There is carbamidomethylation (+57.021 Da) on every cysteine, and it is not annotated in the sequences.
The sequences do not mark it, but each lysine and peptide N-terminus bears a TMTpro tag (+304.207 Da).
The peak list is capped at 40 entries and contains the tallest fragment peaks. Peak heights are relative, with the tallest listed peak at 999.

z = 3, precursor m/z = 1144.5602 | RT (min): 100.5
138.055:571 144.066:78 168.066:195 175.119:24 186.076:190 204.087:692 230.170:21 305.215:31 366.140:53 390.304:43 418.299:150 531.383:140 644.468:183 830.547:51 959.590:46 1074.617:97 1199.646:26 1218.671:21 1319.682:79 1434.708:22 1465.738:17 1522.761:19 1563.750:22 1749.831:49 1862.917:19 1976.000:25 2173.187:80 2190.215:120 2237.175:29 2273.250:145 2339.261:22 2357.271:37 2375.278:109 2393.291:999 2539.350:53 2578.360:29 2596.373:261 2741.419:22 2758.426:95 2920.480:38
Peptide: ILIWEDGSLEINN(+1241.45)ITR
P(correct): 90%
Close rivals: none in contention
Modifications: an N-glycan of composition HexNAc3Hex3Fuc1 on N13
Formula: C140[13C]7H240N26[15N]2O64
Monoisotopic mass: 3430.6562 Da
From protein: Contactin-1 (Cntn1, Q63198)
Position in protein: 461-476
Species: Rattus norvegicus
Measured neutral mass: 3430.659 Da
Order taken from the database: G7-S8, L9-T15
Fragment matches: y1 (175.119) | b1 (418.299) | b2 (531.383) | b3 (644.468) | b4 (830.547) | b5 (959.590) | b6 (1074.617) | b8 (1218.671) | a1 (390.304) | HexNAc fragment (138.055) | HexNAc fragment (144.066) | HexNAc-2H2O (168.066) | HexNAc-H2O (186.076) | HexNAc (204.087) | HexHexNAc (366.140) | Y0 (2190.215) | Y1 (2393.291) | Y1+Fuc (2539.350) | Y2 (2596.373) | Y3 (2758.426) | Y4 (2920.480) | tag ion (305.215)

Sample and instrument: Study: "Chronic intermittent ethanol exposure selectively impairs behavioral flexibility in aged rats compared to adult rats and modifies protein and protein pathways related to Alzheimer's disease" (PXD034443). The material is from Rattus norvegicus. Experimental condition: material: hippocampus; time: young adult (8 weeks old at start); tmt mix: ethanol gavage and water gavage rats; fraction: 3. Enzyme: trypsin. Analysis was carried out on Q Exactive HF.